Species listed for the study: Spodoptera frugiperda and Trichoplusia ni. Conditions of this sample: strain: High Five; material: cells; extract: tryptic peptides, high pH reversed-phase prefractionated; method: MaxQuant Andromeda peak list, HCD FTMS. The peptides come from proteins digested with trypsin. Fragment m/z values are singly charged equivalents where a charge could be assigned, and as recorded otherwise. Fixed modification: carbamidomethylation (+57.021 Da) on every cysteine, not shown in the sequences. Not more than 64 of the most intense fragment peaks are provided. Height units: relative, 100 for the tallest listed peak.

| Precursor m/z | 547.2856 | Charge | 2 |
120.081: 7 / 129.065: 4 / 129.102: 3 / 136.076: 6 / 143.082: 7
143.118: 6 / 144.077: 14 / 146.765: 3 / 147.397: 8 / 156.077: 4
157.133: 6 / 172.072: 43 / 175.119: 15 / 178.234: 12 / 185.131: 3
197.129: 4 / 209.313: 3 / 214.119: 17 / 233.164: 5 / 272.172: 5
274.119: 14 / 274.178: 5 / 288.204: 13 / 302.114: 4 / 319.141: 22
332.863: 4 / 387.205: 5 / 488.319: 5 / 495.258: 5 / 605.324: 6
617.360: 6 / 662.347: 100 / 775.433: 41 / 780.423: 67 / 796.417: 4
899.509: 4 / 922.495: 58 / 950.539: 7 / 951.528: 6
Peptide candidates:
#1 NGFISSAELR (0.99)
Formula: C47H76N14O16 | Theoretical neutral mass: 1092.5564 Da | Mass error: +0.3 ppm | Matched intensity: 58% | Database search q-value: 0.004 | Cleavage: one end was not made by the enzyme | Order taken from the database: N1-G2, S5-E8
Ion assignments: 120.08 is immonium F, 144.08 is a_2+, 172.07 is b_2+, 175.12 is y_1+, 288.20 is y_2+, 302.11 is b_3-NH3+, 319.14 is b_3+, 662.35 is y_6+, 775.43 is y_7+, 922.50 is y_8+